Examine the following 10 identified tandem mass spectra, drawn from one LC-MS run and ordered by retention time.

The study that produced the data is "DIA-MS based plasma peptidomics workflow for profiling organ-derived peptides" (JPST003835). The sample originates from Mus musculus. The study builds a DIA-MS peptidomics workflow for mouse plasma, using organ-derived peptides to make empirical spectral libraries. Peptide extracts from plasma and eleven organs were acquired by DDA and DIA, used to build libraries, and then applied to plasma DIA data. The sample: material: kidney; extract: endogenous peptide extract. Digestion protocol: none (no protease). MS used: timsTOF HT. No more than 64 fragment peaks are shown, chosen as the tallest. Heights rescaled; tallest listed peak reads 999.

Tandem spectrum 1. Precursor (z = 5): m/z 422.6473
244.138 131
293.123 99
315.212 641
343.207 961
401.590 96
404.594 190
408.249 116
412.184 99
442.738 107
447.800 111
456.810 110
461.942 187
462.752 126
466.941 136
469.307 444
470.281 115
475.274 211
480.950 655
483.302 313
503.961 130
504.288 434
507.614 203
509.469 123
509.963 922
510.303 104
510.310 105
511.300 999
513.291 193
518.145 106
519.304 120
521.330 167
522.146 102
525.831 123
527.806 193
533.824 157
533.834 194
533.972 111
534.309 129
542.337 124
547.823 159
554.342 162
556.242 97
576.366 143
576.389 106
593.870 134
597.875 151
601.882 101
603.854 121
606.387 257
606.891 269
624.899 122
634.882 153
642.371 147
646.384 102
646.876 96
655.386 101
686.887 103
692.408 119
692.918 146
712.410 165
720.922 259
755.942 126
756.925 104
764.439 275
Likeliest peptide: RSVPAASGGDKEAVARRLLR 90%
Labelled peaks: 244.14: b2, 315.21: a3, 343.21: b3, 404.59: y10^3, 461.94: y12^3, 469.31: y8-17^2, 480.95: y13^3, 483.30: a5, 509.96: y14^3, 511.30: b5, 533.82: y9-17^2, 542.34: y9^2, 597.88: y10-17^2, 606.39: y10^2, 606.89: y10^2 iso1, 655.39: y11-17^2, 692.41: y12^2, 712.41: y13-17^2, 720.92: y13^2, 764.44: y14^2

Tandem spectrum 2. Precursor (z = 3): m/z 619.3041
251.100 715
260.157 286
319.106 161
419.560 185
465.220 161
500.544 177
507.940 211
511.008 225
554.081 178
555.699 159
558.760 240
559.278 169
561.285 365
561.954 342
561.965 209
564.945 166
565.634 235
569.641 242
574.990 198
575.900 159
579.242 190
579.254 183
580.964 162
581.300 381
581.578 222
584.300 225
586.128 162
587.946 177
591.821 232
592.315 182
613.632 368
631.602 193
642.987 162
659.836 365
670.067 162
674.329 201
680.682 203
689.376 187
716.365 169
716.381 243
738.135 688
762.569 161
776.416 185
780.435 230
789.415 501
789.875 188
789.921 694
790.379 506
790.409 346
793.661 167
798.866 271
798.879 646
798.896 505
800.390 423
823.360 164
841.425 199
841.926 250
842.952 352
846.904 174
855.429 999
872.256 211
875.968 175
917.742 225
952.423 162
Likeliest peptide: DYGKDLMEKAKTSEIQ 90%
Labelled peaks: 251.10: a2, 260.16: y2, 559.28: y5-18, 579.24: b5, 580.96: y15^3, 613.63: precursor-17^3, 776.42: y7, 789.42: y14^2, 789.88: b14-18^2, 789.92: y14^2 iso1, 790.38: b14-17^2, 798.88: b14^2, 823.36: b7, 846.90: b15-17^2, 855.43: b15^2, 952.42: b8

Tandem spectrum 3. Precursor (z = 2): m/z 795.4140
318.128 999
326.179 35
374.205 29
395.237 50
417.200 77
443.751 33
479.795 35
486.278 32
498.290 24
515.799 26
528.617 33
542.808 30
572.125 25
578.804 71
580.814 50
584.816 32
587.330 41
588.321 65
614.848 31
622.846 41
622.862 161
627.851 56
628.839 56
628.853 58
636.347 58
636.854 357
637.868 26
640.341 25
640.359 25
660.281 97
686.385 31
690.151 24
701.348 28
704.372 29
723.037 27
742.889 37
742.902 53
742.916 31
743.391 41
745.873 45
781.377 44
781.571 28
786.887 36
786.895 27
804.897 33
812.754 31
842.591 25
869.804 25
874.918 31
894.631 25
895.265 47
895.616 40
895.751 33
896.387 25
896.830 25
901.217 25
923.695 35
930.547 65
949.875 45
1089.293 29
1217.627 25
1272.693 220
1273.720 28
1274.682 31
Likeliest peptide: STGKMKALIENVPDS 90%
Labelled peaks: 318.13: y3, 374.21: b4, 417.20: y4, 578.80: b11-17^2, 627.85: b12-18^2, 636.85: b12^2, 660.28: y6, 704.37: b7, 742.89: b14^2, 743.39: y14-17^2, 786.90: precursor-17^2, 930.55: b9, 1272.69: b12

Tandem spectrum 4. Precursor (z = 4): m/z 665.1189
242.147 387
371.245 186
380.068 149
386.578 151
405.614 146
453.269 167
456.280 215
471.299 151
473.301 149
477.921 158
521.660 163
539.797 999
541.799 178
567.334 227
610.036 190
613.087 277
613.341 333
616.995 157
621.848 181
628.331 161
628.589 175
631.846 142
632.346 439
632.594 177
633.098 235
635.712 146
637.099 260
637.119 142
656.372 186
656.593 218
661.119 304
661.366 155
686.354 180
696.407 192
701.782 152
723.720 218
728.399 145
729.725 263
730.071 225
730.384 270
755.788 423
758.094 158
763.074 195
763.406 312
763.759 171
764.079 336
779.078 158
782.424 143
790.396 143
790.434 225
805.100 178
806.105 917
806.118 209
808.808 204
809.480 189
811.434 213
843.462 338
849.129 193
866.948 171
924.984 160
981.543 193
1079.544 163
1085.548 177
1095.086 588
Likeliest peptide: IQKTPQIQVYSRHPPENGKPNIL 90%
Labelled peaks: 242.15: b2, 456.28: y4, 471.30: b4, 539.80: y10^2, 617.00: y16^3, 696.41: b6, 729.73: y19^3, 763.41: y20^3, 790.43: b13^2, 805.10: b21^3, 806.11: y21^3, 809.48: b7, 811.43: y14^2, 924.98: y16^2, 981.54: y9

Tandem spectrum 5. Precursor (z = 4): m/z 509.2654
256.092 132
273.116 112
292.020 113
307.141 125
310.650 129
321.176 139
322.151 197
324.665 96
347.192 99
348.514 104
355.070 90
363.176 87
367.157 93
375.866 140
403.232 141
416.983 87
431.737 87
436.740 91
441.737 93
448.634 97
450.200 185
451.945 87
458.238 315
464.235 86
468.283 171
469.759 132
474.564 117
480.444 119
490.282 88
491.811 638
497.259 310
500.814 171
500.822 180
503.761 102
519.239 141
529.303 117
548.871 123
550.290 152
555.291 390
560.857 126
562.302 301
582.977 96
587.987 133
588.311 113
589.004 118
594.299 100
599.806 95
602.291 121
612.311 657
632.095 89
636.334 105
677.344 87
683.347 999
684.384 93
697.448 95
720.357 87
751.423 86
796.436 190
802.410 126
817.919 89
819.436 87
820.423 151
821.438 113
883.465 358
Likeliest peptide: QGSPPLKEWQSLAGPHSSK 90%
Labelled peaks: 256.09: b3-17, 273.12: b3, 321.18: y3, 322.15: int(PHS), 363.18: int(AGPH), 450.20: b5-17, 458.24: y4, 468.28: int(PLKE), 497.26: y10-18^2, 503.76: b9-17^2, 555.29: y5, 562.30: b6-18, 587.99: y16^3, 594.30: y6-18, 612.31: y6, 683.35: y7, 796.44: y8, 819.44: b8-18, 820.42: b8-17, 883.47: y9

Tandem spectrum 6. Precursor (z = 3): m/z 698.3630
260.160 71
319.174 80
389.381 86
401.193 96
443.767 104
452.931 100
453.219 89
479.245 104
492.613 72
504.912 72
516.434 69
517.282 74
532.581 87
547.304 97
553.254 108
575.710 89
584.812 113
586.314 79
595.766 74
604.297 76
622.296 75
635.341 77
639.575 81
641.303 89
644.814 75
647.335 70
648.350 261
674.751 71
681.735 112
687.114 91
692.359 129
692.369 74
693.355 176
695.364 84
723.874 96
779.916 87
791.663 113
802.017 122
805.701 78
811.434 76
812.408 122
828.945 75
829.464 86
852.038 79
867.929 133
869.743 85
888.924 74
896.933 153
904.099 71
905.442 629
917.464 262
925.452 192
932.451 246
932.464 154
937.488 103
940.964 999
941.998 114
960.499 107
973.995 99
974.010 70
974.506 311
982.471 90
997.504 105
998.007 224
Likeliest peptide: VLAPRFQGQNGNYTRMLQ 99%
Labelled peaks: 260.16: y2, 547.30: y4, 584.81: b11^2, 641.30: y11^2, 648.35: y5, 692.36: precursor-18^3, 896.93: y15-17^2, 905.44: y15^2, 917.46: b16^2, 925.45: y7, 932.45: y16-17^2, 940.96: y16^2, 974.01: b17^2, 982.47: y8, 997.50: y17^2, 998.01: y17^2 iso1

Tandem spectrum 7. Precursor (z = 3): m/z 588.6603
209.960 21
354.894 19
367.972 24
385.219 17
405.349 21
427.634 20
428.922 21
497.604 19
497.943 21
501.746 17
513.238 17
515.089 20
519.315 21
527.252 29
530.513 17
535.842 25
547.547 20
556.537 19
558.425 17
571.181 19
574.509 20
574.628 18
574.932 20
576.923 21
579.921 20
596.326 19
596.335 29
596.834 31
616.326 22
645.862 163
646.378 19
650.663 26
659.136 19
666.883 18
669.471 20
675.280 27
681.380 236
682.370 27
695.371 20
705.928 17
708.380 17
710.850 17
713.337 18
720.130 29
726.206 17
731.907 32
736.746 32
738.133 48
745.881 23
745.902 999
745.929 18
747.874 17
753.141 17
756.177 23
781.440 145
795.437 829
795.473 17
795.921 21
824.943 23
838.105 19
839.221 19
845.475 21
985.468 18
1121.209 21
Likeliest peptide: LRDIPRVEPDVAEVVG 90%
Labelled peaks: 385.22: b3, 596.33: b10^2, 645.86: b11^2, 681.38: b12^2, 745.90: b13^2, 795.44: b14^2

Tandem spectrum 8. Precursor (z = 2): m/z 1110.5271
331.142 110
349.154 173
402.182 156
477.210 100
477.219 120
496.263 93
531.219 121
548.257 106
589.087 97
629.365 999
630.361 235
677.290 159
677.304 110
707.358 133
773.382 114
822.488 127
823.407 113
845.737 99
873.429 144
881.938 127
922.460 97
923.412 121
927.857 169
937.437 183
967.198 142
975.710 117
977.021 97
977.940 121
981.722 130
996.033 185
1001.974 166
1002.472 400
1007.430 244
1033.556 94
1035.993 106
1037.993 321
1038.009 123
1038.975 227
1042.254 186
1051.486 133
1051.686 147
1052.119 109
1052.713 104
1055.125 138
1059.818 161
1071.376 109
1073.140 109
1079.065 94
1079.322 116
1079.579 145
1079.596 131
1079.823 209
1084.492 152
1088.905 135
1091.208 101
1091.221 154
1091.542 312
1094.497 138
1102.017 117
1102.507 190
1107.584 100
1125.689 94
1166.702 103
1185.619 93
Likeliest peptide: KISQTAPEWTAQAMEAQMAQ 90%
Labelled peaks: 331.14: y3-18, 349.15: y3, 402.18: int(AQAM), 477.21: y4, 531.22: y5-17, 548.26: y5, 629.37: b6, 677.29: y6, 1001.97: b18^2, 1007.43: y9, 1102.02: precursor-17^2

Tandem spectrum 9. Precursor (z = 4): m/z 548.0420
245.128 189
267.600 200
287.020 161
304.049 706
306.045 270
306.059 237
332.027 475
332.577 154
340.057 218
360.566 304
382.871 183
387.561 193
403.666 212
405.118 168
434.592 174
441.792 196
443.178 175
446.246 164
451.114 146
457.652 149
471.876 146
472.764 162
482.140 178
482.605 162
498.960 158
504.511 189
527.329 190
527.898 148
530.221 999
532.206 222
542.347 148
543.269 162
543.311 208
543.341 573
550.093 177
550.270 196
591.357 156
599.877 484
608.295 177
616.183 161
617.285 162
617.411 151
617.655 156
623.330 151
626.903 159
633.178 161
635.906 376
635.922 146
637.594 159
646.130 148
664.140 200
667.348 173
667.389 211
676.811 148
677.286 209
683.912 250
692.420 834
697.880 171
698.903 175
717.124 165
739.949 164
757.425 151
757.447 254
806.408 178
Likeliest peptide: ASQQDFENALNQVKLLKKD 90%
Labelled peaks: 530.22: b5, 543.34: y9^2, 591.36: y10-17^2, 599.88: y10^2, 677.29: b6, 683.91: y12-17^2, 692.42: y12^2

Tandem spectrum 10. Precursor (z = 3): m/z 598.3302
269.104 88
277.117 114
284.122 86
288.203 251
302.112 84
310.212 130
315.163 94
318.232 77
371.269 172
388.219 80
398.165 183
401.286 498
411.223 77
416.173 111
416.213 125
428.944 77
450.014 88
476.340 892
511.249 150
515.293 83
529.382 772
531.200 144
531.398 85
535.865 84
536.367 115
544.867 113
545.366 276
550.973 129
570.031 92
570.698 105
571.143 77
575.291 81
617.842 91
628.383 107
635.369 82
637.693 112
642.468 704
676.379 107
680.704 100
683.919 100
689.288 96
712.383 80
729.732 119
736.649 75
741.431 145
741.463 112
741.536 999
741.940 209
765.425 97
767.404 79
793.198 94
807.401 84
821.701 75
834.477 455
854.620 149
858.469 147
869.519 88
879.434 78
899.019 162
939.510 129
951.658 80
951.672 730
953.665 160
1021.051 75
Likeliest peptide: FCAM[+15.9949]ENQVLVIRIKI 90%
Labelled peaks: 371.27: y6^2, 529.38: y4, 642.47: y5, 741.54: y6, 767.40: b13^2, 854.62: y7